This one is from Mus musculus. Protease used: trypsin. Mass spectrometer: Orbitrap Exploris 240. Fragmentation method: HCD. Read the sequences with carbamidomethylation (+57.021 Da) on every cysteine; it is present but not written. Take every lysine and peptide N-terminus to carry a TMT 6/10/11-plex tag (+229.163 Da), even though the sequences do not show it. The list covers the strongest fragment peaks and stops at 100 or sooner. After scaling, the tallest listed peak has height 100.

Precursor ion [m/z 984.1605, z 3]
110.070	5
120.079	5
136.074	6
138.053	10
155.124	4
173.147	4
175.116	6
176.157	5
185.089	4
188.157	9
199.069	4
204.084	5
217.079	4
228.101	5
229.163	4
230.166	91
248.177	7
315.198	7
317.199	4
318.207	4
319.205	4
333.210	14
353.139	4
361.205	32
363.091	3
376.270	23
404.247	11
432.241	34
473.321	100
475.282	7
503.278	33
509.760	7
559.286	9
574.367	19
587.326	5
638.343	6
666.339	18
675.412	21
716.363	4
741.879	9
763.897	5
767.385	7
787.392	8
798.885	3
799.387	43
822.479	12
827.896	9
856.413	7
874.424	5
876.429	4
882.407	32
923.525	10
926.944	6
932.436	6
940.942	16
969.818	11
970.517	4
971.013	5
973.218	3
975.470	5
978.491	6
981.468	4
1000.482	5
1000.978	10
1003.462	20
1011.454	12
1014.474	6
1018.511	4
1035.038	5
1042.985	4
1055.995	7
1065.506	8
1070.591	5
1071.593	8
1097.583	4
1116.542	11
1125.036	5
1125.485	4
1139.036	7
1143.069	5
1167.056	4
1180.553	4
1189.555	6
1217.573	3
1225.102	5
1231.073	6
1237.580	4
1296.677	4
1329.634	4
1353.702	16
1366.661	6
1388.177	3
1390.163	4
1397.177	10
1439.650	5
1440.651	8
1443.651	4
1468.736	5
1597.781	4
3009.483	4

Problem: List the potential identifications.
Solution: MAAYTDEGGKDGPEFTFTTPK (99%)

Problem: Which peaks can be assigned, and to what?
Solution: 376.270 y1 | 473.321 y2 | 574.367 y3 | 675.412 y4 | 822.479 y5 | 923.525 y6 | 1070.591 y7 | 1296.677 y9 | 1353.702 y10 | 1468.736 y11 | 970.517 y14++ | 1035.038 y15++ | 1143.069 y17++ | 361.205 b1 | 432.241 b2 | 503.278 b3 | 666.339 b4 | 767.385 b5 | 882.407 b6 | 1011.454 b7 | 1125.485 b9 | 741.879 b10++ | 1597.781 b11 | 799.387 b11++ | 827.896 b12++ | 876.429 b13++ | 940.942 b14++ | 1014.474 b15++ | 932.436 b14-NH3++ | 1055.995 b16-H2O++ | 1180.553 b18-NH3++ | 1231.073 b19-NH3++ | 333.210 a1 | 404.247 a2 | 475.282 a3 | 638.343 a4 | 978.491 p-NH3+++ | 199.069 int(TD-H2O) | 217.079 int(TD) | 587.326 int(GGKD) | 120.079 F immonium | 136.074 Y immonium | 230.166 cleaved tag | 971.013 y14++ M+1